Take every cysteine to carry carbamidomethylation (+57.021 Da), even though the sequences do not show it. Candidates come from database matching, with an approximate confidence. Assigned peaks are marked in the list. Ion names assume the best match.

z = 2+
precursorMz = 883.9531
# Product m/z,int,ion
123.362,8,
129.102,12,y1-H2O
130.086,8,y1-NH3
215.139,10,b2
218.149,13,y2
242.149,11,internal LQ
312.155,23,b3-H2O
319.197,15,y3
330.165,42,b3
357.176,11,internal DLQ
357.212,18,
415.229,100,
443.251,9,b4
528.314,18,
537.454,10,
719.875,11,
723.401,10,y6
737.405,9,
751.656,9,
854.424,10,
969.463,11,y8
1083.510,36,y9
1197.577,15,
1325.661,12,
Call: ITDLQLNMDKEFTAK (very high, 99%)
Modified residues: none | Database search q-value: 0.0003 | From protein: YNCE-like beta-propeller domain-containing protein (NCAV_0415, A0A2K5APS5) | Protein's organism: Candidatus Nitrosocaldus | Precursor neutral mass: 1765.892 Da | Order taken from the database: I1-T2, Q5-L6, M8-D9, K10-F12, A14-K15

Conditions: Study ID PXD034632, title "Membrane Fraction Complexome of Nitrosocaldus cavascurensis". Sample from Candidatus Nitrosocaldus cavascurensis. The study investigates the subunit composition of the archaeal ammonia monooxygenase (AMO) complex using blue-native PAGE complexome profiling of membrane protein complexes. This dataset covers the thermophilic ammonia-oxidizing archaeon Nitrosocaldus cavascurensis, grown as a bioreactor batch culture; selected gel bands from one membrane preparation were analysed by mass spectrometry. Experimental condition: material: cell membrane fraction; medium: freshwater medium with 1 mM ammonium chloride and 1 mM pyruvate; setting: bioreactor batch culture at 68 °C, pH 7.0; extract: n-dodecyl-beta-D-maltoside solubilized membrane proteins, blue-native PAGE gel bands. The digestion used trypsin. Measurements were performed with Q Exactive HF as the instrument. These are deconvoluted peaks, so an ion of higher charge, the precursor included, can appear at its 1+ m/z.